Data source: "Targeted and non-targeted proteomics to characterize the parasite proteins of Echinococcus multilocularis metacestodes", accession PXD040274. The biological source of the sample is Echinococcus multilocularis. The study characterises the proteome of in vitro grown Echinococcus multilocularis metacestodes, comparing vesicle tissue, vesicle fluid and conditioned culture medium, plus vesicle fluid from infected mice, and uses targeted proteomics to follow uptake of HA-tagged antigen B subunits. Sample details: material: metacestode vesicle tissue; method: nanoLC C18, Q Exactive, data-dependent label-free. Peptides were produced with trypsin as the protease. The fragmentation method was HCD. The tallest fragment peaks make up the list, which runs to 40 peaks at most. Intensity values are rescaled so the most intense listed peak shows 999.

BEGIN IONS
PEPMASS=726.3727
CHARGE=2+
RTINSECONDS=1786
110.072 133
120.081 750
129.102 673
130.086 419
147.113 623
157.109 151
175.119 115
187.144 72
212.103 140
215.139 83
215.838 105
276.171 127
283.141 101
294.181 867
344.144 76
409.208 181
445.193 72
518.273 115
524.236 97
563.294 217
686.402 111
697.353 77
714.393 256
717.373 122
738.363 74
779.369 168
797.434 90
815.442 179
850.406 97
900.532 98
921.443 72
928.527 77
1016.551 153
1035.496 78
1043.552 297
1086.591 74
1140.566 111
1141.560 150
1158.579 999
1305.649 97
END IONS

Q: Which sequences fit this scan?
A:
1. RPYTPVTLDDFK | highly likely, 90%

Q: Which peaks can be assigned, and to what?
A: 147.113 is y1, 294.181 is y2, 409.208 is y3, 524.236 is y4, 738.363 is y6, 518.273 is b4, 714.393 is b6, 815.442 is b7, 928.527 is b8, 1043.552 is b9, 1158.579 is b10, 1305.649 is b11, 129.102 is y1-H2O, 130.086 is y1-NH3, 276.171 is y2-H2O, 797.434 is b7-H2O, 1140.566 is b10-H2O, 1141.560 is b10-NH3, 686.402 is a6, 900.532 is a8, 717.373 is precursor-H2O(2+), 187.144 is TL-CO internal, 215.139 is TL internal, 344.144 is LDD internal, 445.193 is TLDD internal, 120.081 is imm F

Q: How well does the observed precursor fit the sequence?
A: That is an error of -10.2 ppm, since the calculated m/z is 726.3801.

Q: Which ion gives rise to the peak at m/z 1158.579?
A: mz=1158.579; ion=b10; description=the first 10 residues (RPYTPVTLDD), charge 1+